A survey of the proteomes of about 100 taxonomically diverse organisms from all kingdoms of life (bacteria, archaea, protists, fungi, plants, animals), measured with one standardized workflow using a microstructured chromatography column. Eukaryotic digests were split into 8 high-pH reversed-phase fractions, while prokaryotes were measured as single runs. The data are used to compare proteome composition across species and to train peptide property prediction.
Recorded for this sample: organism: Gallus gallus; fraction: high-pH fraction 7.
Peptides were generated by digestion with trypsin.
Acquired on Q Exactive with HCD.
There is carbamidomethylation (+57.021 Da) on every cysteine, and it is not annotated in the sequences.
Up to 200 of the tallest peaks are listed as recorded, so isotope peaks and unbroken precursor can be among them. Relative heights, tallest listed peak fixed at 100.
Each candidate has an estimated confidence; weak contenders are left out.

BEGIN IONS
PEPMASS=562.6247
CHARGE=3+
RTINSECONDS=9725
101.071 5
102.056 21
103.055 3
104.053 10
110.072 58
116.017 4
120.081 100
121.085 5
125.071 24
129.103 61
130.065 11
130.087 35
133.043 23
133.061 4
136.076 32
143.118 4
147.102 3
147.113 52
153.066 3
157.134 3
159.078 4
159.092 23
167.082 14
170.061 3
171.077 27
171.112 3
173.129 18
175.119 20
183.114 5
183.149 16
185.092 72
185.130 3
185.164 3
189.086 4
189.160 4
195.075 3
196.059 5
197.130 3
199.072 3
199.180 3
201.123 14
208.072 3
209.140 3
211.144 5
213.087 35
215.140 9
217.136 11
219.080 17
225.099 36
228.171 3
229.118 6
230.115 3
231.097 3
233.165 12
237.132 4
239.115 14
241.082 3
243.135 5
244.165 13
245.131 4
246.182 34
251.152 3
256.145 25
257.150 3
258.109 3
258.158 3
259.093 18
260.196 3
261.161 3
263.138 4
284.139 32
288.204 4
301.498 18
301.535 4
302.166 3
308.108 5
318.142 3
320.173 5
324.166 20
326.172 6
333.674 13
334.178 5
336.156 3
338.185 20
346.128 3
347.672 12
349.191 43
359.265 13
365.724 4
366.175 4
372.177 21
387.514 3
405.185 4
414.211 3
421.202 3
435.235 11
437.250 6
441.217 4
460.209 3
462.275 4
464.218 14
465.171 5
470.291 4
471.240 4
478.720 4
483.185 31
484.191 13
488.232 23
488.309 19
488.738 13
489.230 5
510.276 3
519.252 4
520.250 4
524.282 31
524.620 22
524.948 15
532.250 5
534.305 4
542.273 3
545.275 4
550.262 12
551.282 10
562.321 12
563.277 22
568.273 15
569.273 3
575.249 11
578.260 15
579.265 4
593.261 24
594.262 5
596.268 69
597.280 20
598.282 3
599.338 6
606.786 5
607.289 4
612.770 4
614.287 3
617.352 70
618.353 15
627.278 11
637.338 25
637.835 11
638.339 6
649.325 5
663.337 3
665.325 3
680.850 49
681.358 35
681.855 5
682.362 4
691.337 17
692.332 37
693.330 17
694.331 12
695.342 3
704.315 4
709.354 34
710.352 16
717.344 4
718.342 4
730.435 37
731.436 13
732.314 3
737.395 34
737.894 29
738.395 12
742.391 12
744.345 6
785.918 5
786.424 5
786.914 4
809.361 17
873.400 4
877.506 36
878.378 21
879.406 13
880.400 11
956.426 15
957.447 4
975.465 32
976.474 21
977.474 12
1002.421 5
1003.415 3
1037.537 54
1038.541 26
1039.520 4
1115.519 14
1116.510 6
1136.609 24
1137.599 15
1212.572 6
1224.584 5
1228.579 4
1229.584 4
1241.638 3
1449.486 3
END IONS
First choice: DPISHVCFIEEIVK
Match probability: 99%
PTMs: only the fixed ones
Molecular formula: C76H120N18O23S
Calculated monoisotopic mass: 1684.8494 Da
Error: +1.7 ppm
Explained intensity: 47%
Source protein: Conserved oligomeric Golgi complex subunit 5 (COG5, A0A8V0Y2F8)
Species: Gallus gallus
Ion assignments: Imm-E 102.056; Imm-H 110.072; Imm-F 120.081; Imm-F iso1 121.085; y(1)-H2O 129.103; y(1)-NH3 130.087; Imm-C(cam) 133.043; y(1) 147.113; a(2) 185.092; b(2)-H2O 195.075; b(2) 213.087; y(2)-H2O 228.171; y(2) 246.182; internal ISH-H2O 320.173; internal SHV 324.166; b(3) 326.172; internal ISH 338.185; y(3) 359.265; y(6)++ 365.724; internal IEE 372.177; b(7)++ 405.185; internal PISH 435.235; internal ISHV 437.250; b(8)++ 478.720; y(4) 488.309; y(13)+++ 524.282; y(13)+++ iso1 524.620; b(5)-H2O 532.250; internal PISHV 534.305; b(5) 550.262; y(5)-H2O 599.338; y(5) 617.352; y(5) iso1 618.353; y(10)++ 637.338; y(10)++ iso1 637.835; y(10)++ iso2 638.339; b(6) 649.325; y(11)++ 680.850; y(11)++ iso1 681.358; y(11)++ iso2 681.855; y(11)++ iso3 682.362; internal PISHVC 694.331; y(6) 730.435; y(6) iso1 731.436; y(12)++ 737.395; y(12)++ iso1 737.894; y(12)++ iso2 738.395; y(13)++ 785.918; y(13)++ iso1 786.424; b(7) 809.361; y(7) 877.506; b(8) 956.426; y(8) 1037.537; y(8) iso1 1038.541; y(9) 1136.609